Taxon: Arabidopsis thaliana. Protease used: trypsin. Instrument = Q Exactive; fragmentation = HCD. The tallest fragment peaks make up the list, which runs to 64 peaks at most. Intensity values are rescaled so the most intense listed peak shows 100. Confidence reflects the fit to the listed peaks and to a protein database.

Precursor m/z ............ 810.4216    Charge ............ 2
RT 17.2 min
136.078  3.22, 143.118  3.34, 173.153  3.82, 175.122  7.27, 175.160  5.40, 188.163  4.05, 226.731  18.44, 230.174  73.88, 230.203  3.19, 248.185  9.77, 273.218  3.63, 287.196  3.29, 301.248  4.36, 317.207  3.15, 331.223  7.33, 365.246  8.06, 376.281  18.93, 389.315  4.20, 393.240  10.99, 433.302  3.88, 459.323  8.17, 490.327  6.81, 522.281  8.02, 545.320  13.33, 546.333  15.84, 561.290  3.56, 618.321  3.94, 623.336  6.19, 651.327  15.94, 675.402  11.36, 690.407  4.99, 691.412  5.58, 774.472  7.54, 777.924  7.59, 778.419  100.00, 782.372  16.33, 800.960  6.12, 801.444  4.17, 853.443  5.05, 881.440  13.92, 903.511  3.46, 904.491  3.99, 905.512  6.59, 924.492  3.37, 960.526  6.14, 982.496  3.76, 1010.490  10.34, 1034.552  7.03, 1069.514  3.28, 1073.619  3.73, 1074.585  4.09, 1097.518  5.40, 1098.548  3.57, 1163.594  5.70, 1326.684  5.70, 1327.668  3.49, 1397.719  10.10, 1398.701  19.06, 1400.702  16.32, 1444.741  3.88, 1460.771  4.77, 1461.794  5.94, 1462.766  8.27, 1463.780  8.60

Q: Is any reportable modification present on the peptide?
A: The answer is yes: a TMT 6/10/11-plex tag on the N-terminus, oxidation on M8 and a TMT 6/10/11-plex tag on K9.

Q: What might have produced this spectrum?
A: [+229.1629]-YEEMVESM[+15.9949]K[+229.1629] [near certain]

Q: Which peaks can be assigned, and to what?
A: immonium Y at 136.078, cleaved tag at 230.174, a1 at 365.246, y1 at 376.281, b1 at 393.240, y2-CH4SO at 459.323, b2 at 522.281, a3 at 623.336, b3 at 651.327, y4-CH4SO at 675.402, y5-CH4SO at 774.472, precursor-CH4SO²⁺ at 778.419, b4 at 782.372, a5 at 853.443, b5 at 881.440, y6-CH4SO at 905.512, a6 at 982.496, b6 at 1010.490, y7-CH4SO at 1034.552, a7 at 1069.514, b7 at 1097.518, y7 at 1098.548, y8-CH4SO at 1163.594

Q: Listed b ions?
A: b1, b2, b3, b4, b5, b6 and b7.